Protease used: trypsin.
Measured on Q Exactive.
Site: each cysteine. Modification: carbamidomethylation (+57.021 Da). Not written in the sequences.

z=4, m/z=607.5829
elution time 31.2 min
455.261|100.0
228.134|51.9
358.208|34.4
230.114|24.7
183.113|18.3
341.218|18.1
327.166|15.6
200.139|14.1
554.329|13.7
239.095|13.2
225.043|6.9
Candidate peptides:
1. INLVNTFSHYITGALTQVPPGGK (confidence 0.60)
Observed mass: 2426.302 Da
Fragment assignments:
455.261|100.0 <y5>
228.134|51.9 <b2>
358.208|34.4 <y4>
230.114|24.7 <int(TQ)>
183.113|18.3 <none>
341.218|18.1 <b3>
327.166|15.6 <none>
200.139|14.1 <a2>
554.329|13.7 <b5>
239.095|13.2 <none>
225.043|6.9 <none>